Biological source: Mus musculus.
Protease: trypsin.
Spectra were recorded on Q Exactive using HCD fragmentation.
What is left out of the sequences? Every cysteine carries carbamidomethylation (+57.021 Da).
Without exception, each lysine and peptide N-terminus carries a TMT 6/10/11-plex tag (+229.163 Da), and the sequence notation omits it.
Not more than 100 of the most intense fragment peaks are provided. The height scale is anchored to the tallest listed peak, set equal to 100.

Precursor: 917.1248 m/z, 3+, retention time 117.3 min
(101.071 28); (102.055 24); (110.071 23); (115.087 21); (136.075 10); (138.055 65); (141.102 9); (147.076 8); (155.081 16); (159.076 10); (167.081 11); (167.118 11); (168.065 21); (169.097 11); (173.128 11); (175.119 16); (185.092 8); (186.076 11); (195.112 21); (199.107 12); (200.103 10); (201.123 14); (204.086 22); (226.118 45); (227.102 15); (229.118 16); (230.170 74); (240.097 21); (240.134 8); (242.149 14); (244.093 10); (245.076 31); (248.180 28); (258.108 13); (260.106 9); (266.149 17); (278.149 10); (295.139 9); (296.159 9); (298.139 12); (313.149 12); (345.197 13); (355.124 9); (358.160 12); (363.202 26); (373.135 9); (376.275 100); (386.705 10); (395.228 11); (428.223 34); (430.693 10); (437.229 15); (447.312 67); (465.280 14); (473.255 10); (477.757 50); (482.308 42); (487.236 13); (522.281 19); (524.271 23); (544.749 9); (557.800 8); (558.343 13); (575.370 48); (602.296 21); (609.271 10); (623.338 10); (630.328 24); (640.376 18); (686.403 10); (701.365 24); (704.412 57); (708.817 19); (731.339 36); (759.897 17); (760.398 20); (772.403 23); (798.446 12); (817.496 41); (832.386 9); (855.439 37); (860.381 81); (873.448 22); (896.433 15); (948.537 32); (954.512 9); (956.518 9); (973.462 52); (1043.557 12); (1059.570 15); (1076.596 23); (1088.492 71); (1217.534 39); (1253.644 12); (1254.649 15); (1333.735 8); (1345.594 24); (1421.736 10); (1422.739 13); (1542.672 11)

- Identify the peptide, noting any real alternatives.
  DQEEELDEQAGSIQMLEQAK
Estimated confidence: 99%

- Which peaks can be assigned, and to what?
  376.28 y1, 447.31 y2, 575.37 y3, 704.41 y4, 817.50 y5, 948.54 y6, 1076.60 y7, 1333.74 y10, 345.20 b1, 473.26 b2, 602.30 b3, 731.34 b4, 860.38 b5, 973.46 b6, 1088.49 b7, 1217.53 b8, 1345.59 b9, 558.34 y3-NH3, 686.40 y4-H2O, 1059.57 y7-NH3, 1542.67 b12-H2O, 832.39 a5, 355.12 internal-DEQ-H2O, 358.16 internal-ELD, 373.14 internal-DEQ, 101.07 immonium Q, 102.06 immonium E, 230.17 whole tag

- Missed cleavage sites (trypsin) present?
  None.

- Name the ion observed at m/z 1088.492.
  m/z 1088.492 is identified as b7, representing the first 7 residues (DQEEELD), charge 1+.

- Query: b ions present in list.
  b1, b2, b3, b4, b5, b6, b7, b8 and b9.

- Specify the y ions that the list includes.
  y1, y2, y3, y4, y5, y6, y7 and y10.